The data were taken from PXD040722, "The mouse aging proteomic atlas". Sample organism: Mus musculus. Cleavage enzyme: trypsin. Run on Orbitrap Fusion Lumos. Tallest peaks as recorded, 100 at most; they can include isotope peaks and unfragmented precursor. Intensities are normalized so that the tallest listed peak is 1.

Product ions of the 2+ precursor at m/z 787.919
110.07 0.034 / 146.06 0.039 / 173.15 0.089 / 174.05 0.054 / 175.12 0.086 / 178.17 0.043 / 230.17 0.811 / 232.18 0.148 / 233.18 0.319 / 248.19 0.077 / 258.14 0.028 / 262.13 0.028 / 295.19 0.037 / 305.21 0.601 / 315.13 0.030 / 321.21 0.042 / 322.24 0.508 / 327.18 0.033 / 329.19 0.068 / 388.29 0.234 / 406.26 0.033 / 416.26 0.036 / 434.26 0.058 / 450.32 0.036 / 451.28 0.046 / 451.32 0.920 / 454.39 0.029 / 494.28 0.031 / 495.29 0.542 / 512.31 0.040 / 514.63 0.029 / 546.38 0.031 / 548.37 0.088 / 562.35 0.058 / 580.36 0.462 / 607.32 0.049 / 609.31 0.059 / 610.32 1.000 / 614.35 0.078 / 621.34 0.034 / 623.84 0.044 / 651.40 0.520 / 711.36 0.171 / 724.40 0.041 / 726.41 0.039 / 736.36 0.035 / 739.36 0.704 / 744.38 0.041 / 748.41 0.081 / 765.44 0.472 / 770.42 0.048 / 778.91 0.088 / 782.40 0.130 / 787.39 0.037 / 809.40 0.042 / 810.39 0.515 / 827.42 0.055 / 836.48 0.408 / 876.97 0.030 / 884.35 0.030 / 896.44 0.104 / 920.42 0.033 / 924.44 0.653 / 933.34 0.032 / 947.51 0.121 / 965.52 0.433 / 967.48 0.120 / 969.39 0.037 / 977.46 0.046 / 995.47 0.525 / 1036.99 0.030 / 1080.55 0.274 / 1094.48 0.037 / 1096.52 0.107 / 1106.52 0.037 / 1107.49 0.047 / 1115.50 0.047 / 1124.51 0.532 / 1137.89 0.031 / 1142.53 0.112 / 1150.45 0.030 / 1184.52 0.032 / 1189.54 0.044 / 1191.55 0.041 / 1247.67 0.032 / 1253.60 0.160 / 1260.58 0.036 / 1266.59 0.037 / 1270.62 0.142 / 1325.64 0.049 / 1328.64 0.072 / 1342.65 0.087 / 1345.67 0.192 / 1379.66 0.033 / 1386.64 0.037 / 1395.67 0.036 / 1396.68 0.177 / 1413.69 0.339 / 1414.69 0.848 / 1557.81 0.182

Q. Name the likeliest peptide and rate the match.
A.
* (+304.21)-W(+3.99)DEANAEK(+304.21) - strong

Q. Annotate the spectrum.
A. 305.21 = whole tag, 315.13 = internal EAN, 451.32 = y1, 495.29 = b1, 562.35 = y2-H2O, 580.36 = y2, 610.32 = b2, 651.40 = y3, 711.36 = a3, 739.36 = b3, 748.41 = y4-NH3, 765.44 = y4, 778.91 = p-H2O^2, 782.40 = a4, 810.39 = b4, 836.48 = y5, 896.44 = a5, 924.44 = b5, 947.51 = y6-H2O, 965.52 = y6, 967.48 = a6, 977.46 = b6-H2O, 995.47 = b6, 1080.55 = y7, 1096.52 = a7, 1107.49 = b7-NH3, 1124.51 = b7

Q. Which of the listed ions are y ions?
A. y1, y2, y3, y4, y5, y6 and y7.

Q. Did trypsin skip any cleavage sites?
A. None present.

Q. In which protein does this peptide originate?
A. Oxysterol-binding protein 1 (Osbp, Q3B7Z2), residues 727 to 734.